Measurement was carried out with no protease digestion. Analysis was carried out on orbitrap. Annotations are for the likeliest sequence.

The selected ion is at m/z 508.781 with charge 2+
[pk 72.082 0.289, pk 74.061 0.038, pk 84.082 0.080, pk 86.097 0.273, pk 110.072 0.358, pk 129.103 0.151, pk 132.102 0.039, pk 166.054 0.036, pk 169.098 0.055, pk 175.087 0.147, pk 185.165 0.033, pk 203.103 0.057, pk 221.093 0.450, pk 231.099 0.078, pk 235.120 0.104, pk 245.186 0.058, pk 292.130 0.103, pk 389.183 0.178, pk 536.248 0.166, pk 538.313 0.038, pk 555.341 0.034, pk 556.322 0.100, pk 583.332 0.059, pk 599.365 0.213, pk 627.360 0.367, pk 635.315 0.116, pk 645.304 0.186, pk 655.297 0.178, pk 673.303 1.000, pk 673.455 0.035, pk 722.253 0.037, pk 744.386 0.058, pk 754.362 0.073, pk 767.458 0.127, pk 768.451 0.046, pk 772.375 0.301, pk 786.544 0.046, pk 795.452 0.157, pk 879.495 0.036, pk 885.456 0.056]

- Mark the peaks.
  b6	673.30
immonium H	110.07
b7	772.38
immonium V	72.08
immonium L/I	86.10
b6-H2O	655.30
b5	536.25
internal PTEAHV	635.32
b2	235.12
internal TE	231.10
b7-H2O	754.36
y2	245.19
internal TE-CO	203.10
b8	885.46
y1	132.10
immonium T	74.06
y8	879.50

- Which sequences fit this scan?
  1. HPTEAHVLL (99%)